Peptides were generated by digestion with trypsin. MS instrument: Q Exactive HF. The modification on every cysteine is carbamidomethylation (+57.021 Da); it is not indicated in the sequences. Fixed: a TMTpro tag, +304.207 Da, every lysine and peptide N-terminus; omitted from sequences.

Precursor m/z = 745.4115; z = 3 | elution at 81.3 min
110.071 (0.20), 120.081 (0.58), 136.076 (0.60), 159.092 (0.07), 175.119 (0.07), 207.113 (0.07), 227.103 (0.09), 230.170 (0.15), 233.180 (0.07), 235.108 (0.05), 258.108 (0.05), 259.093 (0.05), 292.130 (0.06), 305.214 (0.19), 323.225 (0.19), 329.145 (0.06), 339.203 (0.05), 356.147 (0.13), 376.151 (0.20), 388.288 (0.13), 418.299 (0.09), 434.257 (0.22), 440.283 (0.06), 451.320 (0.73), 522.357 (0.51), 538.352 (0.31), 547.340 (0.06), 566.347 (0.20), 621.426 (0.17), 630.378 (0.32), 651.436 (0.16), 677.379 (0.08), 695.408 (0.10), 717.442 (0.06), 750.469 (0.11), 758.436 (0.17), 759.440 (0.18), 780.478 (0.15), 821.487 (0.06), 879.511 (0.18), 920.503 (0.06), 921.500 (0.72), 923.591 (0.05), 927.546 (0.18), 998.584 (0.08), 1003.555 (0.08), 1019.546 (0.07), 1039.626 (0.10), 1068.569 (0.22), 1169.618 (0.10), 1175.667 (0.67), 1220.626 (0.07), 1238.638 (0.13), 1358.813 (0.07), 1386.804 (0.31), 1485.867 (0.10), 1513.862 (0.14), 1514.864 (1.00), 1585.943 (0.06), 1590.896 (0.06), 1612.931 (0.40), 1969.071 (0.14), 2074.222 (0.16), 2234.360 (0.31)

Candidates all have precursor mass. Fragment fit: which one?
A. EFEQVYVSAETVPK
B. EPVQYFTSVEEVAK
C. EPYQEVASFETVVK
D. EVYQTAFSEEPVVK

B: EPVQYFTSVEEVAK. Totals of matched b and y ions: 2 for A, 11 for B, 3 for C and 2 for D.

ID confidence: 0.99
Ions assigned: Imm-F at 120.081; Imm-Y at 136.076; tag ion at 305.214; b(1)+ at 434.257; y(1)+ at 451.320; y(2)+ at 522.357; y(3)+ at 621.426; b(3)+ at 630.378; y(4)+ at 750.469; b(4)+ at 758.436; y(5)+ at 879.511; b(5)+ at 921.500; b(6)+ at 1068.569; b(7)+ at 1169.618; b(8)-H2O+ at 1238.638